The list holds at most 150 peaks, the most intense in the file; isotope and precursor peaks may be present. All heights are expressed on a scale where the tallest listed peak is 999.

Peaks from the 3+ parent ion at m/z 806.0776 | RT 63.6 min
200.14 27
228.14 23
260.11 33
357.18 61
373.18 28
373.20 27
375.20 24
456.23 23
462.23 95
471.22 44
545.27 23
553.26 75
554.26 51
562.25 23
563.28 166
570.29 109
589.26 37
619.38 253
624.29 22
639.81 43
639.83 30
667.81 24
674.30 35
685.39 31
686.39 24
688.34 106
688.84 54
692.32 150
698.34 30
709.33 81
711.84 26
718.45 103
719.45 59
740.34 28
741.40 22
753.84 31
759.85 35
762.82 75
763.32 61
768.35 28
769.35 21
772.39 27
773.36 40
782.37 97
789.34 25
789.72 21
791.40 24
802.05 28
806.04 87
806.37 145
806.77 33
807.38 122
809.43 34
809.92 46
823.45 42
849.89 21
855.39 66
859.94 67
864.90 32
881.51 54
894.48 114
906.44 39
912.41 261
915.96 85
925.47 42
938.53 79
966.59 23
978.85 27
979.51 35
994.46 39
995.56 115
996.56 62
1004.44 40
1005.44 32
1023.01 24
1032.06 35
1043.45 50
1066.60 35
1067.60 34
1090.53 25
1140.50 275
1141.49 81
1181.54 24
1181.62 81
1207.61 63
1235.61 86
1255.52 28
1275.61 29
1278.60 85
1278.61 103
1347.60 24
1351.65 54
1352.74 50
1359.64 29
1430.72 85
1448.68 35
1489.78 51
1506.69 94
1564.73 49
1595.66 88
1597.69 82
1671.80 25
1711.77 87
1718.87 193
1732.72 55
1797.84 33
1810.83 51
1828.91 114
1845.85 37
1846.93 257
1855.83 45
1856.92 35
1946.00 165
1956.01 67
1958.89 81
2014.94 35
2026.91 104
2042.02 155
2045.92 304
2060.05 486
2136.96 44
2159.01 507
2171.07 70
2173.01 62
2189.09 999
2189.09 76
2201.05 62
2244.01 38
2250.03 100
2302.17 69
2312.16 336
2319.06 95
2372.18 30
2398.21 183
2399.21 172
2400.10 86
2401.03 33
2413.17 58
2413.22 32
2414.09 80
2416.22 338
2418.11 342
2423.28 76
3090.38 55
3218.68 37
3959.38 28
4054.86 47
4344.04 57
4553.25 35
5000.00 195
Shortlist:
- NLENVQTEHGIDAGGYVPVLYK [99%]
PTMs: none; Calculated monoisotopic mass: 2415.2070 Da; Precursor error: +1.6 ppm; Explained intensity: 36%; Bond coverage: 13 of 21; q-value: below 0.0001
Fragment matches: y(20) (2189.09) | y(19) (2060.05) | precursor (2416.22) | y(17) (1846.93) | y(5) (619.38) | y(16) (1718.87) | y(18) (1946.00) | y(19)-H2O (2042.02) | y(9) (995.56) | y(17)-H2O (1828.91) | b(5) (570.29) | y(6) (718.45) | b(7)-NH3 (782.37) | b(11) (1235.61) | y(11) (1181.62) | y(8) (938.53) | b(5)-NH3 (553.26) | y(20)-H2O (2171.07) | y(21) (2302.17) | y(16)(2+) (859.94) | a(11) (1207.61) | y(9) isotope (996.56) | b(3) (357.18) | y(6) isotope (719.45) | y(7) (881.51) | b(5)-NH3 isotope (554.26) | b(4) (471.22) | b(15)-NH3(2+) (759.85) | y(10) (1066.60) | y(10) isotope (1067.60) | b(17) (1797.84) | b(6) (698.34) | b(15)(2+) (768.35) | a(2) (200.14) | b(2) (228.14) | b(16)(2+) (849.89)
Probable co-eluting peptide: VC[Carbamidomethyl]ISILHAPGDDPMGYETSAER (3+), giving b(2) (260.11) | y(4) (462.23) | y(5) (563.28) | b(6) (686.39) | y(6) (692.32) | b(7) (823.45) | y(7) (855.39) | b(8) (894.48) | y(8) (912.41) | y(9) (1043.45) | y(10) (1140.50) | y(11) (1255.52) | b(12) (1278.61) | y(15) (1595.66) | y(16) (1732.72) | b(17) (1855.83) | y(18) (1958.89) | y(19) (2045.92) | y(20) (2159.01)

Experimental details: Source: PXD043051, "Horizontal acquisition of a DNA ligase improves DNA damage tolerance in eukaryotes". The sample comes from Adineta vaga. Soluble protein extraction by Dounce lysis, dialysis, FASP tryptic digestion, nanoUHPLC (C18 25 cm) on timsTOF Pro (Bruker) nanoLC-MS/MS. Conditions of this sample: material: whole animal soluble protein extract. Protein digestion was performed with trypsin. Acquired on timsTOF Pro.